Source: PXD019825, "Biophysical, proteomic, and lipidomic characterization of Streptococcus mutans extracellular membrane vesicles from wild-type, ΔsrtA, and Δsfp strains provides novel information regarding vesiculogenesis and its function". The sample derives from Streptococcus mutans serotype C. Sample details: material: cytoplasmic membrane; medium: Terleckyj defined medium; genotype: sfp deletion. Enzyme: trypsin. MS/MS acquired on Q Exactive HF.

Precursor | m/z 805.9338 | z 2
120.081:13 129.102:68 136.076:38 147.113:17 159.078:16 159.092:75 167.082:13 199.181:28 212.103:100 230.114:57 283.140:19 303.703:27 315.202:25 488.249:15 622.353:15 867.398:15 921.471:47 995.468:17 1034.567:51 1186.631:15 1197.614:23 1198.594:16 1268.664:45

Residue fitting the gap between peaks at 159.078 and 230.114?
Difference 71.036, in line with alanine (A) (residue mass 71.037).

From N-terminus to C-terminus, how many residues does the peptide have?
Residue count: 15.

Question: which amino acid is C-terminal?
That is lysine (K).

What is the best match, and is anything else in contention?
ASAIAYINANTFVQK
Match confidence: secure, 99%

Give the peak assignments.
- y1, 147.113
- y5, 622.353
- y8, 921.471
- y9, 1034.567
- y10, 1197.614
- y11, 1268.664
- b2, 159.078
- b3, 230.114
- y1-H2O, 129.102
- b3-H2O, 212.103
- imm F, 120.081
- imm Y, 136.076

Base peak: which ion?
It is b3-H2O at m/z 212.103: the first 3 residues (ASA), charge 1+ after loss of water.

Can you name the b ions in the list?
b2 and b3.

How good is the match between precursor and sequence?
Calc. m/z 805.9305, error +4.1 ppm.

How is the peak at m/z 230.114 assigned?
m/z 230.114: b3, the first 3 residues (ASA), charge 1+.